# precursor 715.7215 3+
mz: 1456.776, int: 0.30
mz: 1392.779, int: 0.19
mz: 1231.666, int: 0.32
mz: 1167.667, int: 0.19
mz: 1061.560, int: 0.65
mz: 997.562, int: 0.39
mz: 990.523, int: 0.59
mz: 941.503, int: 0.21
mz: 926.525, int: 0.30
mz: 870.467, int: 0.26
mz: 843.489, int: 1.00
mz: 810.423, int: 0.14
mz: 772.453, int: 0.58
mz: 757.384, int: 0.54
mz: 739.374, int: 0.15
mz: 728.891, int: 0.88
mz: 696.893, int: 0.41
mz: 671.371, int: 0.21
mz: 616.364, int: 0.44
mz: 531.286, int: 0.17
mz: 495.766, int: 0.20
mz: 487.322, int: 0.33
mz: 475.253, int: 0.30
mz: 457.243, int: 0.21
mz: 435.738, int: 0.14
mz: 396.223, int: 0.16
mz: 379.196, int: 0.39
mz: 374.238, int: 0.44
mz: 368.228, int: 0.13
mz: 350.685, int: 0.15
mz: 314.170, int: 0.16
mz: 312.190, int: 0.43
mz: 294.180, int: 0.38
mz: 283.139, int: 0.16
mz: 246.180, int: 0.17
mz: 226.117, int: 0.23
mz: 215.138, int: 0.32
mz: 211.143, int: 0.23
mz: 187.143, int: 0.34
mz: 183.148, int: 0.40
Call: LTPITYPQGLAM[Oxidation]AK[Formyl]EIGAVK [90%]
Monoisotopic mass: 2144.1551 Da
From protein: Ras-related C3 botulinum toxin substrate 1 (Rac1, P63001)
Organism: Mus musculus
Neutral mass: 2144.143 Da
Ion assignments: 183.148 (PI-CO internal) | 187.143 (a2) | 211.143 (PI internal) | 215.138 (b2) | 226.117 (PQ internal) | 246.180 (y2) | 283.139 (PQG internal) | 294.180 (b3-H2O) | 312.190 (b3) | 374.238 (y4) | 396.223 (PQGL internal) | 475.253 (PITY internal) | 487.322 (y5) | 495.766 (y9^2) | 531.286 (y10^2) | 616.364 (y6) | 671.371 (b6-H2O) | 696.893 (y14-CH4SO^2) | 728.891 (y14^2) | 772.453 (y7) | 810.423 (y15^2) | 843.489 (y8) | 926.525 (y9-CH4SO) | 990.523 (y9) | 997.562 (y10-CH4SO) | 1061.560 (y10) | 1167.667 (y12-CH4SO) | 1231.666 (y12) | 1392.779 (y14-CH4SO) | 1456.776 (y14)

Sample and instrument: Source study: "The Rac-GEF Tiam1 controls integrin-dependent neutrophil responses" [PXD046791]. The biological material was derived from Mus musculus. Conditions of this sample: material: neutrophils; treatment: fMLP; bait GST-Rac1-G15A; extract: GST-Rac1-G15A pull-down, high-pH reversed-phase fractions. The protease used was trypsin. Spectra were recorded on Orbitrap Fusion Lumos using HCD fragmentation.